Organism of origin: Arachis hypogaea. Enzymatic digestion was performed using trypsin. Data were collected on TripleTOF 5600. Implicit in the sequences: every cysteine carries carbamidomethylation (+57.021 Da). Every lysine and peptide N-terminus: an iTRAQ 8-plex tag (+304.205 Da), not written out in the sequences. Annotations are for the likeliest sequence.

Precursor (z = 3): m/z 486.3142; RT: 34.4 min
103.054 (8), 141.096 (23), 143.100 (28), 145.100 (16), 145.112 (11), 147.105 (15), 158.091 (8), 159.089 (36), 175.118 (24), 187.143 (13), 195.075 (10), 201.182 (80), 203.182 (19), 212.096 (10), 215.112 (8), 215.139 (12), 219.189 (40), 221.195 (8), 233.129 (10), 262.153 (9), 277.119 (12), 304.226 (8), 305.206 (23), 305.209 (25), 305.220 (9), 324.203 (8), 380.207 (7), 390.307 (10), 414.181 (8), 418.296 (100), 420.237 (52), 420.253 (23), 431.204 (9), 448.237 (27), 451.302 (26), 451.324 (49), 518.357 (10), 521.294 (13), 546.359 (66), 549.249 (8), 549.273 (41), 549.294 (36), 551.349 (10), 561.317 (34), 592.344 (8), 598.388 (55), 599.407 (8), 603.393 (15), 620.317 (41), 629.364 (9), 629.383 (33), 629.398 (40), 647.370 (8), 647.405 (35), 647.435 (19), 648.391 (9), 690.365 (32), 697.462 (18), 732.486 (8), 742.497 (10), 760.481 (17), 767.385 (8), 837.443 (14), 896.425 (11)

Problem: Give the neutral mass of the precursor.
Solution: Mass (neutral) 1455.921 Da, computed as (m/z − 1.00728) × 3.

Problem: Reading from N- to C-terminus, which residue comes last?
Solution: K = lysine.

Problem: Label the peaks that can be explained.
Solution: 451.32 -> y1 +K, 598.39 -> y2 +F, 697.46 -> y3 +V, 418.30 -> b1 +L, 546.36 -> b2 +Q, 647.41 -> b3 +T, 760.48 -> b4 +L, 629.40 -> b3-18, 390.31 -> a1, 518.36 -> a2

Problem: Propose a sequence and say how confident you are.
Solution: LQTLVFK, 0.99

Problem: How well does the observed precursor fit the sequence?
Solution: Computed m/z 486.3164, giving -4.6 ppm error.

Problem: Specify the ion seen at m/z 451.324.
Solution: The ion y1 accounts for m/z 451.324: the last residue (K), charge 1+.

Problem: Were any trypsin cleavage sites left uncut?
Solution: No missed sites.

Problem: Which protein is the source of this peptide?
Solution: Uncharacterized protein (Ahy_A10g046944, A0A445B116), residues 114 to 120 (other genes whose proteins hold it: 2).